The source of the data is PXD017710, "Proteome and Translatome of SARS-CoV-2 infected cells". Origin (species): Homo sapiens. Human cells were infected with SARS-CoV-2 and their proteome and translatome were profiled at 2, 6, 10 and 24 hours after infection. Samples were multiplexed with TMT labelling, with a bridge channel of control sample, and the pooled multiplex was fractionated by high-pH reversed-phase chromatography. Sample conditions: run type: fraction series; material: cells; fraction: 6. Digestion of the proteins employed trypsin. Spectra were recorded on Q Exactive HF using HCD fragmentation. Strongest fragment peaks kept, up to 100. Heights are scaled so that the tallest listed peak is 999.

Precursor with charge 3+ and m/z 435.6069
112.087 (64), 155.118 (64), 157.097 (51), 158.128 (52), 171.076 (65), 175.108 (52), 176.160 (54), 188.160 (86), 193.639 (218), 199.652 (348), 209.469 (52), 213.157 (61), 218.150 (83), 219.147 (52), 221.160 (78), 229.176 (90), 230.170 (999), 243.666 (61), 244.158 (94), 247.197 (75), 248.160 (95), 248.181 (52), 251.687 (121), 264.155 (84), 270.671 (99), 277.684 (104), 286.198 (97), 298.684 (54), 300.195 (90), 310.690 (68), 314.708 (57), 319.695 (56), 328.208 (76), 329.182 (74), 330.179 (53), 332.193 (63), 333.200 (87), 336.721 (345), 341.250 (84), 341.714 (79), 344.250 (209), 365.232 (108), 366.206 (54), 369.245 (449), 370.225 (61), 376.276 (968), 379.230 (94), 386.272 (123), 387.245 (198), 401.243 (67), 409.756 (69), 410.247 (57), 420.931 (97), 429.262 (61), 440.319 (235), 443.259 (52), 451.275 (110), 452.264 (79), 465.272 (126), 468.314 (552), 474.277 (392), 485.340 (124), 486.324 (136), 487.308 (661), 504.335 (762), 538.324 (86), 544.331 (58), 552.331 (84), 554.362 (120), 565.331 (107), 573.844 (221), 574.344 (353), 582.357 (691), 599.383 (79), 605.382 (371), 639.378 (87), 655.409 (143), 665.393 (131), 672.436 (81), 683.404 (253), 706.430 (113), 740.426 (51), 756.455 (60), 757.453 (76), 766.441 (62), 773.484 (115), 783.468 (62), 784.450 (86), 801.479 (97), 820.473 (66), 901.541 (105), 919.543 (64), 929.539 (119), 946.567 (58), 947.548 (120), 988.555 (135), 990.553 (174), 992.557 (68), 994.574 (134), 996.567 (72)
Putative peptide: (tmt)-RVNTTQK(tmt)
Probability: 0.99
PTMs: a TMT 6/10/11-plex tag on the N-terminus and a TMT 6/10/11-plex tag on K7
Elemental formula: C50[13C]8H103N15[15N]2O16
Calculated monoisotopic mass: 1303.7978 Da
Mass error: +0.8 ppm
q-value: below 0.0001
Species: Homo sapiens
Precursor neutral mass: 1303.799 Da
Residues whose order the peaks leave open: none
Matched peaks: 376.276 is y1 +K(tmt) | 504.335 is y2 +Q | 605.382 is y3 +T | 706.430 is y4 +T | 820.473 is y5 +N | 919.543 is y6 +V | 386.272 is b1 +(tmt)-R | 193.639 is b1(2+) | 485.340 is b2 +V | 599.383 is b3 +N | 300.195 is b3(2+) | 801.479 is b5 +TT | 401.243 is b5(2+) | 929.539 is b6 +Q | 465.272 is b6(2+) | 486.324 is y2-H2O | 487.308 is y2-NH3 | 244.158 is y2-NH3(2+) | 468.314 is b2-NH3 | 582.357 is b3-NH3 | 683.404 is b4-NH3 | 341.714 is b4-H2O(2+) | 783.468 is b5-H2O | 784.450 is b5-NH3 | 773.484 is a5 | 901.541 is a6 | 112.087 is imm(R-NH3) | 230.170 is cleaved tag